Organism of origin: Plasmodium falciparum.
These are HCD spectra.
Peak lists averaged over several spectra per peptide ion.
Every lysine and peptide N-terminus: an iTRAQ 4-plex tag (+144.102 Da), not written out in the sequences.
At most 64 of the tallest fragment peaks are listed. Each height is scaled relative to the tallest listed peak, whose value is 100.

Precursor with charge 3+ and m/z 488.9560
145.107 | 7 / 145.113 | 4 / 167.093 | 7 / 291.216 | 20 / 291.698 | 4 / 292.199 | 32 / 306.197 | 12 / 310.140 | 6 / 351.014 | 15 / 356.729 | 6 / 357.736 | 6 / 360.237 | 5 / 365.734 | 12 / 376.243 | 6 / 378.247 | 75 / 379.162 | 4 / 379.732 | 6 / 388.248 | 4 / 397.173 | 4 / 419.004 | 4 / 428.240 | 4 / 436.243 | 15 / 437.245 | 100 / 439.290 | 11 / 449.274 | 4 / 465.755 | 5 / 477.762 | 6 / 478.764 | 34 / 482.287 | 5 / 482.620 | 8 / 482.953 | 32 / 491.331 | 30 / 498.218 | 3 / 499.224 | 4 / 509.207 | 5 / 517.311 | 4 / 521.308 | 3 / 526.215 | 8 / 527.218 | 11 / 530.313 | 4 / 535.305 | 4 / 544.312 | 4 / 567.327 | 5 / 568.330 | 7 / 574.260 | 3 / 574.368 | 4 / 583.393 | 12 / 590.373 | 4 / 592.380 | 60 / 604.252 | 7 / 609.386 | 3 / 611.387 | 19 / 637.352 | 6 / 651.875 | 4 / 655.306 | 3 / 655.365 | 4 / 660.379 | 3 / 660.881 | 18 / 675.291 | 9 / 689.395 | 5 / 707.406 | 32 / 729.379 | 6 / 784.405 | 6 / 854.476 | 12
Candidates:
  KGHFDTLSK	99%
PTMs: only the fixed ones; Formula: C58[13C]9H109N16[15N]3O17; Calculated mass: 1463.8462 Da; Backbone bonds with an ion: 6 of 8
Peaks accounted for:
145.107 | 7 cleaved tag / 145.113 | 4 none / 167.093 | 7 none / 291.216 | 20 y1 / 291.698 | 4 none / 292.199 | 32 none / 306.197 | 12 b3^2 / 310.140 | 6 none / 351.014 | 15 none / 356.729 | 6 none / 357.736 | 6 none / 360.237 | 5 y2-H2O / 365.734 | 12 none / 376.243 | 6 none / 378.247 | 75 y2 / 379.162 | 4 none / 379.732 | 6 b4^2 / 388.248 | 4 none / 397.173 | 4 none / 419.004 | 4 none / 428.240 | 4 b5-H2O^2 / 436.243 | 15 none / 437.245 | 100 b5^2 / 439.290 | 11 none / 449.274 | 4 none / 465.755 | 5 none / 477.762 | 6 none / 478.764 | 34 b6-H2O^2 / 482.287 | 5 none / 482.620 | 8 none / 482.953 | 32 precursor-H2O^3 / 491.331 | 30 y3 / 498.218 | 3 none / 499.224 | 4 none / 509.207 | 5 none / 517.311 | 4 none / 521.308 | 3 none / 526.215 | 8 none / 527.218 | 11 none / 530.313 | 4 none / 535.305 | 4 b7-H2O^2 / 544.312 | 4 b7^2 / 567.327 | 5 none / 568.330 | 7 none / 574.260 | 3 none / 574.368 | 4 y4-H2O / 583.393 | 12 a3 / 590.373 | 4 none / 592.380 | 60 y4 / 604.252 | 7 none / 609.386 | 3 none / 611.387 | 19 b3 / 637.352 | 6 none / 651.875 | 4 none / 655.306 | 3 none / 655.365 | 4 none / 660.379 | 3 none / 660.881 | 18 none / 675.291 | 9 none / 689.395 | 5 y5-H2O / 707.406 | 32 y5 / 729.379 | 6 none / 784.405 | 6 none / 854.476 | 12 y6